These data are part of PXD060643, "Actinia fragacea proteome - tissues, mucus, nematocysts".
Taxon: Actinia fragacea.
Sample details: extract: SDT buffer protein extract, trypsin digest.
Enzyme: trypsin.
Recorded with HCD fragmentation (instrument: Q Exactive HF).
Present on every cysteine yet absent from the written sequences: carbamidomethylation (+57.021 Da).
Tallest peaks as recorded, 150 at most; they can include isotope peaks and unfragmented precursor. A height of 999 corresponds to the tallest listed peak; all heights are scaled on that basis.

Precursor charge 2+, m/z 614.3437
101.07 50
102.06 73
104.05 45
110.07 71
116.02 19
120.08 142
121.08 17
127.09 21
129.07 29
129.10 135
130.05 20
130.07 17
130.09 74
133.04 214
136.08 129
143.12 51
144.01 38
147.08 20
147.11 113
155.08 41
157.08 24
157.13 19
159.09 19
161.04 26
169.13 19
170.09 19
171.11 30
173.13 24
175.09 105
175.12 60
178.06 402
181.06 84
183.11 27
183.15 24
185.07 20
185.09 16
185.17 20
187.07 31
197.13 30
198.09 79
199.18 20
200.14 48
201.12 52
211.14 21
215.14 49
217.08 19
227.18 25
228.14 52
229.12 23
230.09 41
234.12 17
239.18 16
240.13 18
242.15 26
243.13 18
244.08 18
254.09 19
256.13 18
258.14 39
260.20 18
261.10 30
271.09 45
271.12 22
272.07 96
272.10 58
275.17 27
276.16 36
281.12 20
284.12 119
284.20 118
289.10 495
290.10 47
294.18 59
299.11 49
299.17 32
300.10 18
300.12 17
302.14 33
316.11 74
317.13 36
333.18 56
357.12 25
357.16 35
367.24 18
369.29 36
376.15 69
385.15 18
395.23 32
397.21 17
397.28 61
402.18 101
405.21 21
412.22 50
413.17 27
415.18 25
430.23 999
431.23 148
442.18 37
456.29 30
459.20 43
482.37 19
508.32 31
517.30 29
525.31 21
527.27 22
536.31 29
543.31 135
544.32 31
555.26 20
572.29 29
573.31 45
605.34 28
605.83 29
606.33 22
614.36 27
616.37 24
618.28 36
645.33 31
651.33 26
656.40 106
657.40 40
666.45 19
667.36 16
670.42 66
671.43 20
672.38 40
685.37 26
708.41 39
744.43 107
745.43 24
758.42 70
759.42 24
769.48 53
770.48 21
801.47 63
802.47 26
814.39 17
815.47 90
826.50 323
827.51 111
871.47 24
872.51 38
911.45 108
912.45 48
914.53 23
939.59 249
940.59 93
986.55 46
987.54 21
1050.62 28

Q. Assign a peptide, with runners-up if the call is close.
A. CQLGLLLPGEK
How sure: high, 99%

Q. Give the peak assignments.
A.
immonium Q: 101.07
immonium E: 102.06
int PG-28: 127.09
y1-18: 129.10
y1-17: 130.09
a1: 133.04
int LG-28: 143.12
y1: 147.11
int PG: 155.08
int LG: 171.11
int LP-28: 183.15
int GE: 187.07
int LL-28: 199.18
int LP: 211.14
int LL: 227.18
int QL: 242.15
y2-18: 258.14
a2: 261.10
b2-18: 271.09
b2-17: 272.07
y2: 276.16
int PGE: 284.12
int LGL: 284.20
b2: 289.10
b2 M+1: 290.10
int QLG: 299.17
y3: 333.18
b3-17: 385.15
int LPGE: 397.21
int LGLL: 397.28
b3: 402.18
y4-18: 412.22
y4: 430.23
y4 M+1: 431.23
b4-17: 442.18
b4: 459.20
y5-18: 525.31
y5: 543.31
y5 M+1: 544.32
b5-17: 555.26
b5: 572.29
precursor-18(2+): 605.34
precursor-17(2+): 605.83
precursor-17(2+) M+1: 606.33
y6: 656.40
y6 M+1: 657.40
b6-18: 667.36
b6: 685.37
y7: 769.48
y7 M+1: 770.48
y8: 826.50
y8 M+1: 827.51
y9: 939.59
y9 M+1: 940.59
y10-17: 1050.62

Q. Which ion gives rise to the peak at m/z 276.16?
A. The peak at m/z 276.16 belongs to y2, i.e. the last 2 residues (EK), charge 1+.

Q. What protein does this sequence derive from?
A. Integrin alpha-9-like isoform X1 (LOC116307695, A0A6P8J1S0, Actinia tenebrosa), residues 903 to 913.

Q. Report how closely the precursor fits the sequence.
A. Theoretical m/z = 614.3419, thus error = +2.9 ppm.